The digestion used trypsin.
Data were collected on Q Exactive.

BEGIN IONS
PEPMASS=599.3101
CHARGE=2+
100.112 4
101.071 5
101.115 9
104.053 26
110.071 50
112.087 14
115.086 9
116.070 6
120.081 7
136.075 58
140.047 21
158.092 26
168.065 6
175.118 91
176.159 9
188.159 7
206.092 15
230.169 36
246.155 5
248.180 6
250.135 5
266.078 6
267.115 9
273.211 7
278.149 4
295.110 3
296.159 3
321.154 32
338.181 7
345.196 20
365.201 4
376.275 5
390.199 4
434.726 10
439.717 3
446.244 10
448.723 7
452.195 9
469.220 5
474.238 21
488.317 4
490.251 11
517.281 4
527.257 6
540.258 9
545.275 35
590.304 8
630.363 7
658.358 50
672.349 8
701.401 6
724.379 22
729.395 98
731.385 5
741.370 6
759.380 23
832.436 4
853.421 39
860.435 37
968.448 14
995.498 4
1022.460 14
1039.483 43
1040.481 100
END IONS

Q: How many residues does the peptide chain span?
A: A total of 8 residues.

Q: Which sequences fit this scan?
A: [TMT6plex]-DEALAMYR
Confidence: 99%

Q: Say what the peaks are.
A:
  104.053 M immonium
  112.087 R-17 immonium
  136.075 Y immonium
  158.092 y(1)-17
  175.118 y(1)
  230.169 intact tag
  267.115 MY-28 internal
  295.110 MY internal
  321.154 y(2)-17
  338.181 y(2)
  345.196 b(1)
  446.244 a(2)
  452.195 y(3)-17
  469.220 y(3)
  474.238 b(2)
  517.281 a(3)
  540.258 y(4)
  545.275 b(3)
  590.304 precursor-18^2
  630.363 a(4)
  658.358 b(4)
  701.401 a(5)
  724.379 y(6)
  729.395 b(5)
  832.436 a(6)
  853.421 y(7)
  860.435 b(6)

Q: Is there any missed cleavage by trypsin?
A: Count: 0.

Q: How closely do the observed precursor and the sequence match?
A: Theoretical m/z = 599.3104, thus error = -0.5 ppm.